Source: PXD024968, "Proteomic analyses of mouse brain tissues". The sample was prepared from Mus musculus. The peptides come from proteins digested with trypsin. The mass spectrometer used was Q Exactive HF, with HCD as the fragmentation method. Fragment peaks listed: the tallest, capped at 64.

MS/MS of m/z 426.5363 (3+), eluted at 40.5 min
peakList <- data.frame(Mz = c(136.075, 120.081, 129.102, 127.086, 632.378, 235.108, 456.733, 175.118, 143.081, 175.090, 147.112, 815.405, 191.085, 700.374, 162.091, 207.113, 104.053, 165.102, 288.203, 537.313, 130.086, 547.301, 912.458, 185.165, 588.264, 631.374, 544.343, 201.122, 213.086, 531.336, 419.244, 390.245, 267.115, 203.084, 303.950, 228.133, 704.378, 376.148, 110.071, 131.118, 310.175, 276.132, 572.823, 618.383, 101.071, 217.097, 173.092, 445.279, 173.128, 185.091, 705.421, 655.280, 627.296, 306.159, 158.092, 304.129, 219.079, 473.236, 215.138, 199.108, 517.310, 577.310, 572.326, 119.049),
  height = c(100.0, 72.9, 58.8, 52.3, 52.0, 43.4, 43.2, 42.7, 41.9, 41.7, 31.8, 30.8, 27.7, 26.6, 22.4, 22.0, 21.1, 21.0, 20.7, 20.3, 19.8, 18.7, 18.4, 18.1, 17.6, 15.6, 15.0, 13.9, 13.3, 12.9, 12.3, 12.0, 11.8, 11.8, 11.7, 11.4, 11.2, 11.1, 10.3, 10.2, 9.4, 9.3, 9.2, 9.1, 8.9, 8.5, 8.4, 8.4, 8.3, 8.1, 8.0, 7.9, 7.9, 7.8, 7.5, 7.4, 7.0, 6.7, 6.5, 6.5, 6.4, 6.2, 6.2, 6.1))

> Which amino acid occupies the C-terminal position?
Arginine, symbol R.

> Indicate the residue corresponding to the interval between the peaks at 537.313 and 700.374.
A gap of 163.061 fits tyrosine (Y), residue mass 163.063.

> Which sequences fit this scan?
{"AMYPDYFSKR": "99%"}

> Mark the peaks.
104.053,immonium M
120.081,immonium F
136.075,immonium Y
158.092,y1-NH3
175.090,a2
175.118,y1
203.084,b2
376.148,YPD internal
390.245,y3
456.733,y7++
537.313,y4
700.374,y5
815.405,y6
912.458,y7